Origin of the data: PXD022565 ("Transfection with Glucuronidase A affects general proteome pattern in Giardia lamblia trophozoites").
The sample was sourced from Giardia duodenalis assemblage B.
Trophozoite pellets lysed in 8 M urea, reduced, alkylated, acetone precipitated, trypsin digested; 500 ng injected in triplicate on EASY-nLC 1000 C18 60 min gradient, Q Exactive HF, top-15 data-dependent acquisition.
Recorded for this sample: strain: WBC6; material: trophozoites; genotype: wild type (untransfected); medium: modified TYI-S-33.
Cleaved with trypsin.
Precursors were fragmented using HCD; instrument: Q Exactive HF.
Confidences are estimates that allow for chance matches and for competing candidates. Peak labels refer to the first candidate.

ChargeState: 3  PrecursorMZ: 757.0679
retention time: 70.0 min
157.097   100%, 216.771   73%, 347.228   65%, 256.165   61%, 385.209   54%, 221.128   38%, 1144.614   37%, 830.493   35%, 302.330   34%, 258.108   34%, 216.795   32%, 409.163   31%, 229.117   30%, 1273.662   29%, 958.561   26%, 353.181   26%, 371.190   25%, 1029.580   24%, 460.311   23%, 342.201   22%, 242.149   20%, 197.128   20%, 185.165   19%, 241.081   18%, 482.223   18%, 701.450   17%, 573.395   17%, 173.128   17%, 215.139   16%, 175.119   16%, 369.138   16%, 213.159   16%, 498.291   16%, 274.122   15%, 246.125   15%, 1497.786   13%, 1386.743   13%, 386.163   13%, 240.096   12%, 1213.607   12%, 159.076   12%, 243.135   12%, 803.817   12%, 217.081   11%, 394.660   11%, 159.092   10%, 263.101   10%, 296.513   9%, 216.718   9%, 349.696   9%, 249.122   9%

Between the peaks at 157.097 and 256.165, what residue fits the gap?
The residue matching the gap of 99.068 is valine (V), residue mass 99.068.

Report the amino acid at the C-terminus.
Residue: lysine (K).

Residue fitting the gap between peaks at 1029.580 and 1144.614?
The gap is 115.034, which matches aspartate (D), residue mass 115.027.

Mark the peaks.
y3 (347.23), y4 (460.31), y5 (573.40), y6 (701.45), y7 (830.49), y8 (958.56), y9 (1029.58), y10 (1144.61), y11 (1273.66), y12 (1386.74), b1 (157.10), b2 (256.17), b3 (385.21), b4 (498.29), y13-NH3 (1497.79), internal EL-CO (215.14), internal VE (229.12), internal QE-H2O (240.10), internal LQ (242.15), internal EL (243.14), internal QE (258.11), internal VEL (342.20), internal ELQ-H2O (353.18), internal ELQ (371.19), internal QEQ (386.16)

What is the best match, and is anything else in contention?
(+43.01)-LVELQEQLEDAQEQLLSLK [90%]

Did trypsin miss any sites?
Zero.